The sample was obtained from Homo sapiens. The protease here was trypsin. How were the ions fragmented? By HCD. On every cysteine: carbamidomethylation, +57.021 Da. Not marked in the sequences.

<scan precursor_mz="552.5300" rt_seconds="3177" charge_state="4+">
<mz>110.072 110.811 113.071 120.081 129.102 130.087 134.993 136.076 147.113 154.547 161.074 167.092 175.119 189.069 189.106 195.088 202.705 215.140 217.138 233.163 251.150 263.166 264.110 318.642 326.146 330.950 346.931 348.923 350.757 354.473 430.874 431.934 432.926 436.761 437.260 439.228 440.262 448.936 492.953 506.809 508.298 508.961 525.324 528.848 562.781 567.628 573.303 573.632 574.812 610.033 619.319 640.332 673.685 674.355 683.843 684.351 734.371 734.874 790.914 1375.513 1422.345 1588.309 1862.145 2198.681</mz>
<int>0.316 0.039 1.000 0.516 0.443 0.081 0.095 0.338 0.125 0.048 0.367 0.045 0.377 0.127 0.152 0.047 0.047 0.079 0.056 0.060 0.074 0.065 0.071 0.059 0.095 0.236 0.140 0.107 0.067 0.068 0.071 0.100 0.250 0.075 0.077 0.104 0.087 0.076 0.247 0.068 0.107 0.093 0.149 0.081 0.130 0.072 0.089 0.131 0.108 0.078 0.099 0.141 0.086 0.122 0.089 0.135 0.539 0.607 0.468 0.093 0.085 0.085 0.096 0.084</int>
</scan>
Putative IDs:
  GMLSTHLTSMFEYLAPPRR 0.99
Modified residues: none; Elemental formula: C98H155N27O27S2; Matched intensity: 50%; Backbone bonds with an ion: 10 of 18; Protein's organism: Homo sapiens; Observed mass: 2206.091 Da; Residues whose order the peaks leave open: G1-M2, L3-T5, F11-E12, Y13-A15, P16-R18
Peak identities: [(175.12, "y1"), (525.32, "y4"), (263.17, "y4^2"), (436.76, "y7^2"), (574.81, "y9^2"), (640.33, "y10^2"), (683.84, "y11^2"), (734.37, "y12^2"), (790.91, "y13^2"), (573.30, "y14^3"), (673.69, "y17^3"), (189.07, "b2"), (508.30, "y4-NH3"), (161.07, "a2"), (326.15, "internal STH"), (439.23, "internal LSTH"), (110.07, "imm(H)"), (120.08, "imm(F)"), (136.08, "imm(Y)"), (437.26, "y7^2 13C"), (573.63, "y14^3 13C"), (684.35, "y11^2 13C"), (734.87, "y12^2 13C")]